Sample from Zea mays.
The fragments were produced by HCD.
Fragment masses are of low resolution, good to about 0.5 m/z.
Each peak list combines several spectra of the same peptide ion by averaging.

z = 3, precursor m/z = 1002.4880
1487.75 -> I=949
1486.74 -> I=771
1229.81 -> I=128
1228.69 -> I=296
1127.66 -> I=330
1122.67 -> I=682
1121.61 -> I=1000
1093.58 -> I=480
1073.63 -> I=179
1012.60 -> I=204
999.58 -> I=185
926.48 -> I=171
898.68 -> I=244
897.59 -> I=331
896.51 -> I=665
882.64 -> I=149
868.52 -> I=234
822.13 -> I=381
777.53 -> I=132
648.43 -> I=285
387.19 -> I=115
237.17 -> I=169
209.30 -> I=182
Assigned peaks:
648.43  y6
999.58  y9
1127.66  y11
1228.69  y12
896.51  b7
1121.61  b10
868.52  a7
1093.58  a10
897.59  b7 isotope
1122.67  b10 isotope
1229.81  y12 isotope
Suggested sequence: RFDFQMAPGAPPVDM(ox)TTGATIHTTEGLK
Match confidence: 90%
Runners-up: -
Molecular formula: C131H205N35O42S2; Calculated mass: 3004.4423 Da; Intensity explained: 56%; Residues the ladder does not order: R1-A7, P8-A10, P11-T16, G18-A19, T20-H22, T23-K28